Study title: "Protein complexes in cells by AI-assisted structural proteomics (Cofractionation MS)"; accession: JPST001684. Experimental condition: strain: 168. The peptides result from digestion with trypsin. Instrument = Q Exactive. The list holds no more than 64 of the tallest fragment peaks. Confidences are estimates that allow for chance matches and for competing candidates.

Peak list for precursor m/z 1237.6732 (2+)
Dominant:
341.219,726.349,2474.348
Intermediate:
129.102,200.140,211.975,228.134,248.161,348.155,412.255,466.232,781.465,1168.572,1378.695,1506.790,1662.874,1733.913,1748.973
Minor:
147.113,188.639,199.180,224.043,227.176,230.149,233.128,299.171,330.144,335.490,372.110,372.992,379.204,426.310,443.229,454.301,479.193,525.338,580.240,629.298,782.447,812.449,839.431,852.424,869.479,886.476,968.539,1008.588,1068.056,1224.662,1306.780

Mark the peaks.
y6 726.349
prec 2474.348
b3 341.219
y12 1378.695
y15 1662.874
y10 1168.572
y1-H2O 129.102
y2 248.161
b17 1748.973
y13 1506.790
y4 466.232
y16 1733.913
internal-LN 228.134
internal-PYS 348.155
internal-LNIA 412.255
internal-LN-CO 200.140
a4 426.310
b2 227.176
b4 454.301
b10 968.539
b5 525.338
internal-PYSM 479.193
internal-NIA 299.171
y7 839.431
y1 147.113
y2-H2O 230.149
y5 629.298
internal-LPTM 443.229
internal-PYS-H2O 330.144
internal-PYSMT 580.240
a2 199.180
b8 812.449
b13 1306.780
b9 869.479
y3 379.204

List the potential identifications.
ILNIASEAGVKPLPTMIPYSMTK [near certain, 99%]

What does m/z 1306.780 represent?
The ion observed at m/z 1306.780 is b13. It represents the first 13 residues (ILNIASEAGVKPL), charge 1+.

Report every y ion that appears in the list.
y1, y2, y3, y4, y5, y6, y7, y10, y12, y13, y15 and y16.

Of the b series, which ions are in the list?
b2, b3, b4, b5, b8, b9, b10, b13 and b17.